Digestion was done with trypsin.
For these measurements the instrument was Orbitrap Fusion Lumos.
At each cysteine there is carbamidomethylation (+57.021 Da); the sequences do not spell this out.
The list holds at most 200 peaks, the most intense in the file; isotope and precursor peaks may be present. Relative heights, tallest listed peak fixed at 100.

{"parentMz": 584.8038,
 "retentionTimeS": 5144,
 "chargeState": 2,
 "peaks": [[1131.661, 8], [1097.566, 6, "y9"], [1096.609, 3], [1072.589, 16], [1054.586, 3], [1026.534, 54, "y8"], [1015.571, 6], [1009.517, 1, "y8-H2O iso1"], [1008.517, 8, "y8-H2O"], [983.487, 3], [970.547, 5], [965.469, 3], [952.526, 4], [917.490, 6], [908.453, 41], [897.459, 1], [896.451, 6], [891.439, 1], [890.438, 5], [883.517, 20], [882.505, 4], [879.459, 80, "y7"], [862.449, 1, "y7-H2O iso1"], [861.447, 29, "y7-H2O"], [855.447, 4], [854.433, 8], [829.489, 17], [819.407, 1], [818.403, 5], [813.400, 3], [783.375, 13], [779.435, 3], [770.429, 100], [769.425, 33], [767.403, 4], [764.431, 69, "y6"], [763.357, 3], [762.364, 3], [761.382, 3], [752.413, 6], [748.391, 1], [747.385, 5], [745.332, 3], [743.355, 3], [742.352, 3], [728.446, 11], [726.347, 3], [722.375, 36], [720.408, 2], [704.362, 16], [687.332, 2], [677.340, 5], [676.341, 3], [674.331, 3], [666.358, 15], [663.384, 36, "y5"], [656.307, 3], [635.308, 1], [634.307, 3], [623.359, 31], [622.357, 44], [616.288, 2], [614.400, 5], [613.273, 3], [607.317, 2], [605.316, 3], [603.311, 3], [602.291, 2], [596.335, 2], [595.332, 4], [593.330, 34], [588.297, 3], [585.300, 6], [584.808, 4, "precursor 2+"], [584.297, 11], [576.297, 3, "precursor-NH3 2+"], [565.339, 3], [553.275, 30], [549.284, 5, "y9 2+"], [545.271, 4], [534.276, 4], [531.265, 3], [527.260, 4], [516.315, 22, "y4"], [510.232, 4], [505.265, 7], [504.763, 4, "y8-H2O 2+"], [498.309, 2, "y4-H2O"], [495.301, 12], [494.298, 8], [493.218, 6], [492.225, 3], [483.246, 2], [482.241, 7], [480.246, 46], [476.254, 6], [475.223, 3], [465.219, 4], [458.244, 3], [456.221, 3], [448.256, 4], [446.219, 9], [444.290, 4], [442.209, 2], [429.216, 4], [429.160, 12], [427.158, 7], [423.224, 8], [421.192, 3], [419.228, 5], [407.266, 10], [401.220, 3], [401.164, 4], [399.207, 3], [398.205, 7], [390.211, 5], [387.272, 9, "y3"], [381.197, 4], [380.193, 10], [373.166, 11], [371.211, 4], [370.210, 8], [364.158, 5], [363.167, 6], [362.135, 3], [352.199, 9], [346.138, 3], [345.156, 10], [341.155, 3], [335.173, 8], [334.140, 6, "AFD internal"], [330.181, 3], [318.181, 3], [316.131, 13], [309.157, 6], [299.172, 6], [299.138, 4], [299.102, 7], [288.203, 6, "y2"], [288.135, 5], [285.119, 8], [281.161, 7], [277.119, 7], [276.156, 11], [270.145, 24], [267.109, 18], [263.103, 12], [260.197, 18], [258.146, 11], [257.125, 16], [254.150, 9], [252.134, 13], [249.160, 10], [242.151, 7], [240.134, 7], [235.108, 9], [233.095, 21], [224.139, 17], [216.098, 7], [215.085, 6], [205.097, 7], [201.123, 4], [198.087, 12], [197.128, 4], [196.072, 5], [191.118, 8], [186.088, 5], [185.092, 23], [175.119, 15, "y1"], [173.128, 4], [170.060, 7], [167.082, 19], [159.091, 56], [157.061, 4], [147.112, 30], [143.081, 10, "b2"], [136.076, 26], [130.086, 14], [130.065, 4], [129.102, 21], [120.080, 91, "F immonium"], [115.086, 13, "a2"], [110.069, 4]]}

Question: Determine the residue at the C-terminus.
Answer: R = arginine.

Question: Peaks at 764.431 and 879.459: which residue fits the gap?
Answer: The separation is 115.028, consistent with aspartate (D) at residue mass 115.027.

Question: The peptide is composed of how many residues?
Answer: Its length is 10 residues.

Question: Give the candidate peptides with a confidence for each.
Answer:
* AAFDTFEVLR | 0.99

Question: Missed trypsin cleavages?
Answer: Missed cleavages: none.

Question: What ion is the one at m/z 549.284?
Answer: The signal at m/z 549.284 is annotated y9 2+: the last 9 residues (AFDTFEVLR), charge 2+.